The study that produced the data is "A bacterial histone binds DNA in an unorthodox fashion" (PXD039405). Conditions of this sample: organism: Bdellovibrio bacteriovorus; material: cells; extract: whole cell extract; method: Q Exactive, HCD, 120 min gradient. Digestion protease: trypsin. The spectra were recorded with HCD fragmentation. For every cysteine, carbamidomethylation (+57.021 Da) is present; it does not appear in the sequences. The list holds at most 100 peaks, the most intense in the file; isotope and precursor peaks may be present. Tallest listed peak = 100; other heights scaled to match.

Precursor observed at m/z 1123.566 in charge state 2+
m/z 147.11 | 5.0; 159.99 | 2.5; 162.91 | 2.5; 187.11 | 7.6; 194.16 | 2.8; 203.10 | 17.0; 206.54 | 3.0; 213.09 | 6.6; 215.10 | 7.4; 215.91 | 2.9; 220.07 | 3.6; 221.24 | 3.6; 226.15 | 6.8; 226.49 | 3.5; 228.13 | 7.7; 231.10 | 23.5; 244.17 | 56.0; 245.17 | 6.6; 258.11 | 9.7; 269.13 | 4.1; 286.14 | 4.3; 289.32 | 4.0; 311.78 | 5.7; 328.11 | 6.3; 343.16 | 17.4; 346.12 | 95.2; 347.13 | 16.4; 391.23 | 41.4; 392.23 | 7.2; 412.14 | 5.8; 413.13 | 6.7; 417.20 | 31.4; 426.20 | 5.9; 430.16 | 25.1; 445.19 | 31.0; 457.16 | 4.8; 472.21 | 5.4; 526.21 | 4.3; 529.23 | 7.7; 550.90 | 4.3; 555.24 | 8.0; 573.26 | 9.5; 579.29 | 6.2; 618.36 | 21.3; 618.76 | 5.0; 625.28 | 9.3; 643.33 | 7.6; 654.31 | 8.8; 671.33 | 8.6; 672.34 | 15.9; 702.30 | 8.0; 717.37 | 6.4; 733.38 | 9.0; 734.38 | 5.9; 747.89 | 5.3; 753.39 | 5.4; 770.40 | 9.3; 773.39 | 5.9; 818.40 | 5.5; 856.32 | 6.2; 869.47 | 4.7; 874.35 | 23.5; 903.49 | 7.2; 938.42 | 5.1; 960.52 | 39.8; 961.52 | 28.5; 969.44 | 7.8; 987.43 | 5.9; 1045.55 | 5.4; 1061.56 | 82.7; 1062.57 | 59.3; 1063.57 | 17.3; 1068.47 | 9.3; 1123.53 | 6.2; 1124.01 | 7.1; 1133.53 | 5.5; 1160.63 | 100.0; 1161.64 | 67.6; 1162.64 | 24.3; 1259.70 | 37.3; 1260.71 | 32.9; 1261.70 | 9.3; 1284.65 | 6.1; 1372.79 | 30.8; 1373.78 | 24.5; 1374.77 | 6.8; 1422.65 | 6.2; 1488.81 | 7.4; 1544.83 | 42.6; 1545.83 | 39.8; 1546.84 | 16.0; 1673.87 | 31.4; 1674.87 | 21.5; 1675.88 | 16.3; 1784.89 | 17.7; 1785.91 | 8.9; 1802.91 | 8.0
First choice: TEDVQEGDLVVTGGLDNIFPK, probability 0.99
Modifications: none
Calculated monoisotopic mass: 2245.1114 Da
Matched intensity: 83%
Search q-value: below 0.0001
Organism: Bdellovibrio bacteriovorus
Neutral mass: 2245.117 Da
Residues whose order the peaks leave open: T1-E2, G7-D8, G14-L15, N17-I18
Labelled peaks: {"147.11": "y1+", "244.17": "y2+", "391.23": "y3+", "618.36": "y5+", "733.38": "y6+", "903.49": "y8+", "960.52": "y9+", "1061.56": "y10+", "1160.63": "y11+", "1259.70": "y12+", "1372.79": "y13+", "1544.83": "y15+", "1673.87": "y16+", "231.10": "b2+", "346.12": "b3+", "445.19": "b4+", "573.26": "b5+", "702.30": "b6+", "874.35": "b8+", "987.43": "b9+", "226.15": "y2-H2O+", "1784.89": "y17-NH3+", "213.09": "b2-H2O+", "328.11": "b3-H2O+", "555.24": "b5-H2O+", "856.32": "b8-H2O+", "1068.47": "b10-H2O+", "203.10": "a2+", "417.20": "a4+", "187.11": "DV-CO internal", "215.10": "DV internal", "228.13": "VQ internal", "258.11": "QE internal", "286.14": "GDL internal", "343.16": "DVQ internal", "430.16": "QEGD internal", "472.21": "EDVQ internal", "245.17": "y2+ 13C", "347.13": "b3+ 13C", "392.23": "y3+ 13C", "734.38": "y6+ 13C", "961.52": "y9+ 13C", "1062.57": "y10+ 13C", "1063.57": "y10+ 13C2", "1161.64": "y11+ 13C", "1162.64": "y11+ 13C2", "1260.71": "y12+ 13C", "1261.70": "y12+ 13C2", "1373.78": "y13+ 13C", "1545.83": "y15+ 13C", "1546.84": "y15+ 13C2", "1674.87": "y16+ 13C", "1675.88": "y16+ 13C2"}